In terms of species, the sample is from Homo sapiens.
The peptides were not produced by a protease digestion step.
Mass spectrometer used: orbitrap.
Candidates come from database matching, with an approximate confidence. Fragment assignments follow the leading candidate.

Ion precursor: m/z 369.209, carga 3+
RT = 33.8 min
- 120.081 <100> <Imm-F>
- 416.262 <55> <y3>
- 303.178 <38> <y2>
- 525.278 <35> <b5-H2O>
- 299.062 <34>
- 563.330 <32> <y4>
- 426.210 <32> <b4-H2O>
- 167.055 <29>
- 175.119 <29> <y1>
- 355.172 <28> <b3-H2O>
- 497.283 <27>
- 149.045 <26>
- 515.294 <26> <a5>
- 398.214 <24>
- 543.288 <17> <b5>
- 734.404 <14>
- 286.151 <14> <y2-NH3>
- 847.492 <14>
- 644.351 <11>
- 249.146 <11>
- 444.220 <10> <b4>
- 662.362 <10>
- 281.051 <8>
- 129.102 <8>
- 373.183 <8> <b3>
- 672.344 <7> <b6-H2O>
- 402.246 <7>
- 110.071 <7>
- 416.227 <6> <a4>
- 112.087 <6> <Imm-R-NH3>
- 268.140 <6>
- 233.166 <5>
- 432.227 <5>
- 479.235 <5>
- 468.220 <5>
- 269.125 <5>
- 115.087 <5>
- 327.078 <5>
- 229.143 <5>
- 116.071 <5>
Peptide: ESRAVFLQR
Chance of being right: 99%
Mods: none | Elemental formula: C48H80N16O14 | Monoisotopic mass: 1104.6040 Da | Backbone bonds with an ion: 6 of 8 | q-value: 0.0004 | From protein: Serine/threonine-protein phosphatase 2A regulatory subunit B'' subunit gamma (PPP2R3C, Q969Q6) | Protein's organism: Homo sapiens | Order taken from the database: E1-R3